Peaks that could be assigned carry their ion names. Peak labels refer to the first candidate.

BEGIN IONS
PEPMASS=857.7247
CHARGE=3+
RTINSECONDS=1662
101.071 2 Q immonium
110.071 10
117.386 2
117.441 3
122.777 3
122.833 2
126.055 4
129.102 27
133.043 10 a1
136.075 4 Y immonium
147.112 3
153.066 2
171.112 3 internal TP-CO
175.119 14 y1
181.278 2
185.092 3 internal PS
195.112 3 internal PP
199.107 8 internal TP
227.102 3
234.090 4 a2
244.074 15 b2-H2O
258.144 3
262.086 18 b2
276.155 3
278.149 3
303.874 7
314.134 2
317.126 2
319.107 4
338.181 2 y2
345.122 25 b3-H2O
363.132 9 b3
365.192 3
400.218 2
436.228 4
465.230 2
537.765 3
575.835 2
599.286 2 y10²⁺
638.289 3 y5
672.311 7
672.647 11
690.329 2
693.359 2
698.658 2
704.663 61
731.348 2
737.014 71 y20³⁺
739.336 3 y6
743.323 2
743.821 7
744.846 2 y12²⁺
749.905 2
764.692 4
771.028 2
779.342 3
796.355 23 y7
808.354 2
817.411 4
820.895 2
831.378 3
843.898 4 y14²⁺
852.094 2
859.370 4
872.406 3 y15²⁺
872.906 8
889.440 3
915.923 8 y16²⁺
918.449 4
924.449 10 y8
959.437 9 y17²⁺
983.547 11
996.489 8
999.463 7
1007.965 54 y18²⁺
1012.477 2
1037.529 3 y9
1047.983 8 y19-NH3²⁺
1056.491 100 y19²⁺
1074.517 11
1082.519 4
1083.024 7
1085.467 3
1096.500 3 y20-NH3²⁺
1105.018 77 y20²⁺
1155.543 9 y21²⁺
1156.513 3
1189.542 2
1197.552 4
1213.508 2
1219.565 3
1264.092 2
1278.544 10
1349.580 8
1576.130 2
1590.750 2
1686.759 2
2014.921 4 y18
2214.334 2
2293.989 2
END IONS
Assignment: C[Carbamidomethyl]TTPPPSSGPTYQC[Carbamidomethyl]LKGTGENYR
ID confidence: very high
Runners-up: -
Formula: C108H167N31O38S2
Calculated mass: 2570.1530 Da
Share of listed intensity explained: 60%
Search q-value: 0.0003
From protein: Plasminogen (PLG, P00747)
Species: Homo sapiens
Observed mass: 2570.152 Da
Residues whose order the peaks leave open: C1-T2, P10-T11, Y12-Q13, G19-N21

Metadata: In terms of species, the sample is from Homo sapiens. Recorded for this sample: material: right atrium biopsy; clinical group: mitral valve regurgitation; fraction: 9. Digest: trypsin. The measurements used Q Exactive as the mass spectrometer and HCD for fragmentation.